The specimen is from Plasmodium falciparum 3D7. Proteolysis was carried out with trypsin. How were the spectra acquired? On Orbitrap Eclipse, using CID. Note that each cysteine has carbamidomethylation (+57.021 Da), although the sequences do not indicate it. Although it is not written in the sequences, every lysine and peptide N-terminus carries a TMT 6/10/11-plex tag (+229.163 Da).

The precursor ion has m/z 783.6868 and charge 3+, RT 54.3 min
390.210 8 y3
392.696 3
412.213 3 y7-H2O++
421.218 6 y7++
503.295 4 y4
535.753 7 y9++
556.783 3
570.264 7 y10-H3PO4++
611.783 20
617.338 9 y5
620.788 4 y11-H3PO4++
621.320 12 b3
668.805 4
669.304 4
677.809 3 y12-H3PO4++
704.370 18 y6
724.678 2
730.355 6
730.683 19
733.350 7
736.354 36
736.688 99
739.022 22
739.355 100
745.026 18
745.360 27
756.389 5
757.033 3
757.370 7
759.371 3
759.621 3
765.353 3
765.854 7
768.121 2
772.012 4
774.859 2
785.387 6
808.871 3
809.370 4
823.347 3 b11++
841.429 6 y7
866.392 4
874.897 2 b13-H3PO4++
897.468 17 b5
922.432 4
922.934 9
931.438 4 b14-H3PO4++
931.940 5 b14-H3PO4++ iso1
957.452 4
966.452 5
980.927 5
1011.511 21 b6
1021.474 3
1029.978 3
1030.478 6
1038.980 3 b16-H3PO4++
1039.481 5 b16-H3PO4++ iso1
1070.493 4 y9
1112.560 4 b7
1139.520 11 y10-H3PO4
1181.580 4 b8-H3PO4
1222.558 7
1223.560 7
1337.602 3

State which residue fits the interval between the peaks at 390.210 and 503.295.
Observed difference: 113.085. Matching residue: leucine or isoleucine (L/I). Residue mass: 113.084.

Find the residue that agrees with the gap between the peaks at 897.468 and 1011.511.
A difference of 114.043 is observed; it matches asparagine (N), residue mass 114.043.

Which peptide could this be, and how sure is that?
NYNYLNTS(ph)NDHSNLSQR - very strong

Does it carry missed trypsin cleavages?
Zero.